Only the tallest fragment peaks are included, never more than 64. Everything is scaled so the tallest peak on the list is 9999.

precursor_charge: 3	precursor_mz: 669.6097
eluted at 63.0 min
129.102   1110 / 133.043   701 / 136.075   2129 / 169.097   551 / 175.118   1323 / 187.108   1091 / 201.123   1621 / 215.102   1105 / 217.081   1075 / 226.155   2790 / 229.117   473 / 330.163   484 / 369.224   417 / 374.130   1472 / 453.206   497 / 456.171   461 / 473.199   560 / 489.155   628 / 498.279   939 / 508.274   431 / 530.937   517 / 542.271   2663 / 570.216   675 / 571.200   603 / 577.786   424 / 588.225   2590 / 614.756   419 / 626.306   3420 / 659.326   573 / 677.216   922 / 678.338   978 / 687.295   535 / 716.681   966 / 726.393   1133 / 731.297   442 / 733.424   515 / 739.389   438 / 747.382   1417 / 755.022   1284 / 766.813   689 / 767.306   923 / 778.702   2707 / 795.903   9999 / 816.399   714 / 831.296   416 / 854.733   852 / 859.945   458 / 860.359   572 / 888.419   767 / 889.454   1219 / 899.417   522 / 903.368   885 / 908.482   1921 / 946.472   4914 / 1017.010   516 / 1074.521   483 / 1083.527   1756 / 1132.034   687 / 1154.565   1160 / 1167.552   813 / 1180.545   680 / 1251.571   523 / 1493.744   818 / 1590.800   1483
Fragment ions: 175.118 [y1 +R], 369.224 [y3 +PP], 626.306 [y5 +PC(+57.02)], 739.389 [y6 +L], 899.417 [y7 +C(+57.02)], 677.216 [b5], 831.296 [b7 +PG], 133.043 [immonium C(cam)], 136.075 [immonium Y]
Candidate: (+57.02)-C(+57.02)ENTDPGYNC(+57.02)LPC(+57.02)PPR (0.30); or C(+57.02)E(+57.02)NTDPGYNC(+57.02)LPC(+57.02)PPR (0.05)
The fragments leave the site open.
Precursor neutral mass: 2005.807 Da

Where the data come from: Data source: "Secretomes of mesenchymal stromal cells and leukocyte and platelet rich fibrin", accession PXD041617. The sample comes from Homo sapiens. Recorded for this sample: material: L-PRF conditioned medium; extract: conditioned medium, 3 kDa ultrafiltration. Digestion enzyme: trypsin. Fragmentation by HCD; spectra measured on LTQ Orbitrap Elite.